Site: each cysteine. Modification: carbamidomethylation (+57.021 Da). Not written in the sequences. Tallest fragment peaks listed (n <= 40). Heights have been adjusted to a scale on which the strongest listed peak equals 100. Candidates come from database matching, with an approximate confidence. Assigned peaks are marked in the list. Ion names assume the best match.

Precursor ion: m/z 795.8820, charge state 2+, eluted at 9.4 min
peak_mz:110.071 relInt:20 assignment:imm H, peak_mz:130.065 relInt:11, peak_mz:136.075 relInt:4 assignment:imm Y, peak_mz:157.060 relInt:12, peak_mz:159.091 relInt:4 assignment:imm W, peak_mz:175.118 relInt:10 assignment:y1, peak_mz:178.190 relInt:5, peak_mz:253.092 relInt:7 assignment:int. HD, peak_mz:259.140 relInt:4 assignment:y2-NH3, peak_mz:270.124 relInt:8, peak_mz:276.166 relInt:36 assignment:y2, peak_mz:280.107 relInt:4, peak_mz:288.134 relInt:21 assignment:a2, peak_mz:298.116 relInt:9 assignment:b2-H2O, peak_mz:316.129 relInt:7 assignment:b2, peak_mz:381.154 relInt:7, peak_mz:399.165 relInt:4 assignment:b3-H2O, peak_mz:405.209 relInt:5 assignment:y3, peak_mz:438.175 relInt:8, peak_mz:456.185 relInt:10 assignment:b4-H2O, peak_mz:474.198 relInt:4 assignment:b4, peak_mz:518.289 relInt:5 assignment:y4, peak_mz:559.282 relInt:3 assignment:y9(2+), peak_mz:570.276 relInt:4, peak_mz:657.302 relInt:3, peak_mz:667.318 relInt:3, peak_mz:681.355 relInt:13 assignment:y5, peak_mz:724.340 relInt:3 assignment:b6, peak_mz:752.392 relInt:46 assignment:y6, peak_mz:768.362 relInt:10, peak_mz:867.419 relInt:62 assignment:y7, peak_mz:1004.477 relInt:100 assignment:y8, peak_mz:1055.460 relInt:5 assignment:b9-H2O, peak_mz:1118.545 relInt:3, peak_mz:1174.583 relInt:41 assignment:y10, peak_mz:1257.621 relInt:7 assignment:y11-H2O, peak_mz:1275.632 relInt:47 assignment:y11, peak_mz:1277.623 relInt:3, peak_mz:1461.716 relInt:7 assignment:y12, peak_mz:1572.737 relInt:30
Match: EWTGLHDAYLETR (very strong)
Chemical formula: C71H103N19O23
Precursor error: +1.3 ppm
Backbone bonds with an ion: 12 of 12
Observed mass: 1589.749 Da
Order taken from the database: none

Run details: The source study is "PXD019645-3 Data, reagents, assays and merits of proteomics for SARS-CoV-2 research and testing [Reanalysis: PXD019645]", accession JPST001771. The sample: material: cells. The peptides result from digestion with trypsin. Measured on Orbitrap Fusion Lumos.